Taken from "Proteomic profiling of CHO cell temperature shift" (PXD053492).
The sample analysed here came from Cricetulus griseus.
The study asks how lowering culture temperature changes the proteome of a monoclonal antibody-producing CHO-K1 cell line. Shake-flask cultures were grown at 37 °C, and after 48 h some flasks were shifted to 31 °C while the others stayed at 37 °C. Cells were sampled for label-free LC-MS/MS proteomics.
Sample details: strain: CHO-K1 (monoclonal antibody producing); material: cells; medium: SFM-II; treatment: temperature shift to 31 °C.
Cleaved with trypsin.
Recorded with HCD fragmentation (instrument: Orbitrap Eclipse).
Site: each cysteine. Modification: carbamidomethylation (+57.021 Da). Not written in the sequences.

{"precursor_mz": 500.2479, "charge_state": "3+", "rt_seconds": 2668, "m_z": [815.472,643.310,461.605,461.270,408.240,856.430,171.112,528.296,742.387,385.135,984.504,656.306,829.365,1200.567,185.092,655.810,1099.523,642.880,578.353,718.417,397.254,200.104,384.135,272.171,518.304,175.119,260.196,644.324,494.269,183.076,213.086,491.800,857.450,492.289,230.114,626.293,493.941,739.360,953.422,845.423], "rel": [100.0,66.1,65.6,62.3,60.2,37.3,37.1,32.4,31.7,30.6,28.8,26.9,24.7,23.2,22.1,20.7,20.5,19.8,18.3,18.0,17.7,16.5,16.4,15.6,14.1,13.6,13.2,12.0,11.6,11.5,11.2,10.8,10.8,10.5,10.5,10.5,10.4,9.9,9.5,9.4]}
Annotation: 643.310 = b7, 856.430 = b9, 171.112 = b2, 528.296 = y4, 742.387 = y6, 984.504 = y9, 656.306 = y12-NH3++, 1200.567 = y11, 655.810 = y12-H2O++, 1099.523 = y10, 397.254 = y3, 384.135 = internal DMH, 260.196 = y2, 626.293 = y5-NH3, 953.422 = b10-H2O
Sequence: VAQTDGANVDMHLK (prob. 99%)
PTMs: none; Theoretical neutral mass: 1497.7246 Da; Matched intensity: 40%; Cleavages seen: 10 of 13; Precursor neutral mass: 1497.722 Da; Order not shown by the fragments: V1-A2, G6-A7, L13-K14